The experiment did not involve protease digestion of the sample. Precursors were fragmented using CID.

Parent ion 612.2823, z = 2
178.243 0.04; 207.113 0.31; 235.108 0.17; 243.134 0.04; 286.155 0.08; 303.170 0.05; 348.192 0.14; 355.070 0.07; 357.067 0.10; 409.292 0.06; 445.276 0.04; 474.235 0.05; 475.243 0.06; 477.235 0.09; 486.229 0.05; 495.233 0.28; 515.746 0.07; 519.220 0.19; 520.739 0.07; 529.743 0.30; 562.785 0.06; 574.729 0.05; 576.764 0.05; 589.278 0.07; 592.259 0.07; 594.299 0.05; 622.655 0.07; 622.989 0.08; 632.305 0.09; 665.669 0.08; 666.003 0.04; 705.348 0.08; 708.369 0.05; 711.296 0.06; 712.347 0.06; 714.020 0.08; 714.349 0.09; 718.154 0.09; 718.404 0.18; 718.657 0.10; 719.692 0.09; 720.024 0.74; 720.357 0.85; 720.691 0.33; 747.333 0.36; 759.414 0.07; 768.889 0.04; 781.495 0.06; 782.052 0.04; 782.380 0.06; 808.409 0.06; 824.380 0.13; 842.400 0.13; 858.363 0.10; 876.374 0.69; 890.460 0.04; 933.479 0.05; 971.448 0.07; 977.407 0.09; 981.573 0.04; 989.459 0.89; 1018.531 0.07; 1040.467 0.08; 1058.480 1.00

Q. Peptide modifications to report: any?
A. No.

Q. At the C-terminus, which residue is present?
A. Phenylalanine, i.e. F.

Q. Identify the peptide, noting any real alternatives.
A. AYLEDLHSEF
Certainty: 99%
Runners-up: n/a

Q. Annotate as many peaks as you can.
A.
519.220  y4
632.305  y5 +L
747.333  y6 +D
876.374  y7 +E
989.459  y8 +L
495.233  y8(2+)
576.764  y9(2+) +Y
235.108  b2 +AY
348.192  b3 +L
477.235  b4 +E
592.259  b5 +D
705.348  b6 +L
842.400  b7 +H
1058.480  b9 +SE
529.743  b9(2+)
858.363  y7-H2O
971.448  y8-H2O
486.229  y8-H2O(2+)
1040.467  b9-H2O
520.739  b9-H2O(2+)
207.113  a2
243.134  internal LE

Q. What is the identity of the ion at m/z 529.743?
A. You are looking at b9(2+) at m/z 529.743, which corresponds to the first 9 residues (AYLEDLHSE), charge 2+.

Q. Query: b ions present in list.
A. b2, b3, b4, b5, b6, b7 and b9.